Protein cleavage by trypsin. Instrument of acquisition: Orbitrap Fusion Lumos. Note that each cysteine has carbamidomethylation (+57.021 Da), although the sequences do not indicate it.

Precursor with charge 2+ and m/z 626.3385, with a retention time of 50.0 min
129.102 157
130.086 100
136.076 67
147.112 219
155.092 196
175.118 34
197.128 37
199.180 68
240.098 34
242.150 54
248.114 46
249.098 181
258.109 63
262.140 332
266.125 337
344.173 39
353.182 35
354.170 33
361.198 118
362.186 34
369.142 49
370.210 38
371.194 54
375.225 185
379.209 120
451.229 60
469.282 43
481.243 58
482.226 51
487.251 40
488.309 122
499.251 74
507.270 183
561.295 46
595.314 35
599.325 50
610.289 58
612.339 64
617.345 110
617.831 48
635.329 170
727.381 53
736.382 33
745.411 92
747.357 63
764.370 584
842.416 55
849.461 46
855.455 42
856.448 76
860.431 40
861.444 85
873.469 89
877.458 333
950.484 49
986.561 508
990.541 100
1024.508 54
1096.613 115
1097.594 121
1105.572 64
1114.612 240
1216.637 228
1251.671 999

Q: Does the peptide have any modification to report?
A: No, none.

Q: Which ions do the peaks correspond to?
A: 147.112 y1 +K, 262.140 y2 +D, 375.225 y3 +L, 488.309 y4 +L, 617.345 y5 +E, 745.411 y6 +Q, 873.469 y7 +Q, 986.561 y8 +L, 1114.612 y9 +Q, 266.125 b2 +HQ, 379.209 b3 +L, 507.270 b4 +Q, 635.329 b5 +Q, 764.370 b6 +E, 877.458 b7 +L, 990.541 b8 +L, 1105.572 b9 +D, 129.102 y1-H2O, 130.086 y1-NH3, 855.455 y7-H2O, 856.448 y7-NH3, 1096.613 y9-H2O, 1097.594 y9-NH3, 248.114 b2-H2O, 249.098 b2-NH3, 361.198 b3-H2O, 362.186 b3-NH3, 860.431 b7-NH3, 849.461 a7, 617.831 prec-NH3++, 1251.671 prec, 240.098 internal-QE-H2O, 242.150 internal-QL, 258.109 internal-QE, 353.182 internal-QEL-H2O, 370.210 internal-QLQ, 371.194 internal-QEL, 499.251 internal-LQQE

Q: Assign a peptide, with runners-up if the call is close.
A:
- HQLQQELLDK (prob. 0.99)

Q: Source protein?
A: Uncharacterized protein (g.25278, A0A1B6GQI8, Cuerna arida), residues 159 to 168; number of other genes with the same peptide: 1.

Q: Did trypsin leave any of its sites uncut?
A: The peptide contains none.

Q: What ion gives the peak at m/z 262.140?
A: The signal at m/z 262.140 corresponds to y2, namely the last 2 residues (DK), charge 1+.